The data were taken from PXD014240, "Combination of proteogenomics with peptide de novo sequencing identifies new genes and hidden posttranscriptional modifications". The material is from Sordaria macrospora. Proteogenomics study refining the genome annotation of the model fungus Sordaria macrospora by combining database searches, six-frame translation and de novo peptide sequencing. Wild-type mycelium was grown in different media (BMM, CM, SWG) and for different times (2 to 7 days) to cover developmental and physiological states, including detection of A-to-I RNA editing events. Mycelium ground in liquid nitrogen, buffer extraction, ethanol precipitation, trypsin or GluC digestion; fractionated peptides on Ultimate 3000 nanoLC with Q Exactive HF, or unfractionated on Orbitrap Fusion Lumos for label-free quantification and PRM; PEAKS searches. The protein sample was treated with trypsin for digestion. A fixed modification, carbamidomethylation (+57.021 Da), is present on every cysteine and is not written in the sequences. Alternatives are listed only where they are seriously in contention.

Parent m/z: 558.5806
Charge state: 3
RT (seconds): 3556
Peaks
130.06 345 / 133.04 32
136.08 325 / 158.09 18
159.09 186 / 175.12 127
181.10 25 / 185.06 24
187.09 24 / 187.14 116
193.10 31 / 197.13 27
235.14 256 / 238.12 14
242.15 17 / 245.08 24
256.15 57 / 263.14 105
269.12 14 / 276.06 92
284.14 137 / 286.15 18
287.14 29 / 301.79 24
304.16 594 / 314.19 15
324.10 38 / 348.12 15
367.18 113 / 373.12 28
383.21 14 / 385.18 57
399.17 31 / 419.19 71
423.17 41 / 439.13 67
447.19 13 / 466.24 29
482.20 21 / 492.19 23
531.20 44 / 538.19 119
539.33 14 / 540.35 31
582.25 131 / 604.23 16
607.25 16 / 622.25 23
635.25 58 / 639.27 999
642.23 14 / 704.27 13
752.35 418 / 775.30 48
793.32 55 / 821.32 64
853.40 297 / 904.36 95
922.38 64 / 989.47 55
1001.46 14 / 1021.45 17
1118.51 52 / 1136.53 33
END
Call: VYCDPWTIGYDER [0.99]
Modified residues: only the fixed ones
Precursor mass error: +0.5 ppm
Share of listed intensity explained: 80%
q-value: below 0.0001
Neutral mass: 1672.720 Da
Peaks accounted for:
C(cam) immonium: 133.04
Y immonium: 136.08
y1-17: 158.09
W immonium: 159.09
y1: 175.12
a2: 235.14
internal-DE: 245.08
internal-PW-28: 256.15
b2: 263.14
internal-CD: 276.06
internal-PW: 284.14
y2-18: 286.15
y2-17: 287.14
y2: 304.16
internal-YC: 324.10
internal-PWT-18: 367.18
internal-CDP: 373.12
internal-PWT: 385.18
internal-DPW: 399.17
y3: 419.19
b3: 423.17
internal-YCD: 439.13
b4: 538.19
y4: 582.25
a5: 607.25
y5-17: 622.25
b5: 635.25
y5: 639.27
y6: 752.35
b6: 821.32
y7: 853.40
b7-18: 904.36
b7: 922.38
y9: 1136.53